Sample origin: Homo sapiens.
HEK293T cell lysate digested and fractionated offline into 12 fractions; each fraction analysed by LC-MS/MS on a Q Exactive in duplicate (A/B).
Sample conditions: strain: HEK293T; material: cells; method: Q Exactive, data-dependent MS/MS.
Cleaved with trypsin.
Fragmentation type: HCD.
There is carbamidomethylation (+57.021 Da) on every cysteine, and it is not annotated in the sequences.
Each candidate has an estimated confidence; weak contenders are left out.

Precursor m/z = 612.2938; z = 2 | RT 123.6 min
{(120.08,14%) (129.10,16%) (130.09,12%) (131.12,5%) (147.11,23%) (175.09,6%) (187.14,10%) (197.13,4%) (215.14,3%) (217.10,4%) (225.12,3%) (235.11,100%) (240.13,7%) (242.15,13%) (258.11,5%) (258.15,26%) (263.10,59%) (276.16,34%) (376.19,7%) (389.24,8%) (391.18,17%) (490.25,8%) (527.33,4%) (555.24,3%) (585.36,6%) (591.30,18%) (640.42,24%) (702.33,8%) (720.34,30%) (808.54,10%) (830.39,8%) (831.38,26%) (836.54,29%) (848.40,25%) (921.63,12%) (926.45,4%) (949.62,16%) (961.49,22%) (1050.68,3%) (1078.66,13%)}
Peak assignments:
y1: 147.11
y2: 276.16
y3: 391.18
y4: 490.25
y5: 591.30
y6: 720.34
y7: 848.40
y8: 961.49
b2: 263.10
b3: 376.19
y1-H2O: 129.10
y1-NH3: 130.09
y2-H2O: 258.15
y6-H2O: 702.33
y7-H2O: 830.39
y7-NH3: 831.38
a2: 235.11
internal LQ: 242.15
internal QE: 258.11
immonium F: 120.08
Leading candidate: DFLQETVDEK (99%)
Formula: C53H82N12O21
Error: +1.1 ppm
Bond coverage: 8 of 9
Protein match: Centrosomal protein of 135 kDa (CEP135, Q66GS9)
Organism: Homo sapiens
Precursor neutral mass: 1222.573 Da
Residues whose order the peaks leave open: D1-F2